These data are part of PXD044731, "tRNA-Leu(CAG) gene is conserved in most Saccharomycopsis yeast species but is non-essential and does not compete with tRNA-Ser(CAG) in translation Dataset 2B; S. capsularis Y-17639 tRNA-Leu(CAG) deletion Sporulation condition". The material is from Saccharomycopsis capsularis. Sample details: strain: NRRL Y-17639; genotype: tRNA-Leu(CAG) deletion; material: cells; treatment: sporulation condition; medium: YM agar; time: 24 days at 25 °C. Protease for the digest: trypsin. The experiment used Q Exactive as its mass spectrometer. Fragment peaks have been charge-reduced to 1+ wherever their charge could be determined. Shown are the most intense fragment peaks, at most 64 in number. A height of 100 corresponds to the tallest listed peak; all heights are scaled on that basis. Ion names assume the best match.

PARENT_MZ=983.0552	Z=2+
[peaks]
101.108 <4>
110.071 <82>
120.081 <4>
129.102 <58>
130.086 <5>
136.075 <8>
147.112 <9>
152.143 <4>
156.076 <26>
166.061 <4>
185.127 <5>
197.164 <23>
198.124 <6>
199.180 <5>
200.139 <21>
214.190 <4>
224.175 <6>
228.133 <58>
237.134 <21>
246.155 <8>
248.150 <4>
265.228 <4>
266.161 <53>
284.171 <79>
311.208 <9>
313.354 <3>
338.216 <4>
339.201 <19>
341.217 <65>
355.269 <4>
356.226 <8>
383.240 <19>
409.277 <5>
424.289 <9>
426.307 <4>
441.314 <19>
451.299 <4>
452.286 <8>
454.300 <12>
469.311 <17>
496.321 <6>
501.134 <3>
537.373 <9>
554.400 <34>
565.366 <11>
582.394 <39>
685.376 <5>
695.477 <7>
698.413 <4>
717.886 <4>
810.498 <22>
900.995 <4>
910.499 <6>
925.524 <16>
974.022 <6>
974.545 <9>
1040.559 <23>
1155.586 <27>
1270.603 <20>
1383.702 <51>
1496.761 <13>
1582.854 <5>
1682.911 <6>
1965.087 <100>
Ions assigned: none
Matches: no confident match
Precursor neutral mass: 1964.096 Da